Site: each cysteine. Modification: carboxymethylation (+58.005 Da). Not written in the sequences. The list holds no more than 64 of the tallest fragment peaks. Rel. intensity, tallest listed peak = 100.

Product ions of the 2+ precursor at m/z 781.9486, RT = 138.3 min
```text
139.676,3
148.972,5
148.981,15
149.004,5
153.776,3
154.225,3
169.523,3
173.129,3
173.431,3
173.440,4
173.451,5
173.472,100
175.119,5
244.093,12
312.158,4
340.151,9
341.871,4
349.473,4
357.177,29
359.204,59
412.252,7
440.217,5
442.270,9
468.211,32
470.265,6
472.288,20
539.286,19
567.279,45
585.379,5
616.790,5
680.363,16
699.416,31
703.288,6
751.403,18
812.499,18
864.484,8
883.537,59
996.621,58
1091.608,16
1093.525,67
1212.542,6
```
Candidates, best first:
#1 [-17.0265]-QLDQVIAINLLPSR	0.99
Mods: cyclisation to pyroglutamate on the N-terminus; Molecular formula: C70H119N19O21; Share of listed intensity explained: 65%; Cleavages seen: 10 of 13
Fragment annotation: y1 = 175.119; y3 = 359.204; y4 = 472.288; y5 = 585.379; y6 = 699.416; y7 = 812.499; y8 = 883.537; y8²⁺ = 442.270; y9 = 996.621; b3 = 340.151; b4 = 468.211; b5 = 567.279; b6 = 680.363; b7 = 751.403; b8 = 864.484; b10 = 1091.608; a3 = 312.158; a4 = 440.217; a5 = 539.286; internal DQ = 244.093; internal LDQ = 357.177

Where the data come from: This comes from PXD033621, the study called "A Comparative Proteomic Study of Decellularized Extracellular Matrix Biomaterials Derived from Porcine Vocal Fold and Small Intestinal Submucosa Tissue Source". Sample organism: Sus scrofa. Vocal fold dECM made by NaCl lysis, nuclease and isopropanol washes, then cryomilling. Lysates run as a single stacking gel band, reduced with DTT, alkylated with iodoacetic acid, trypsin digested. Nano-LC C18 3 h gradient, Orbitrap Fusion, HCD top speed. The sample: material: vocal fold; treatment: decellularized. Proteins were cut into peptides with trypsin. Instrument of acquisition: Orbitrap Fusion.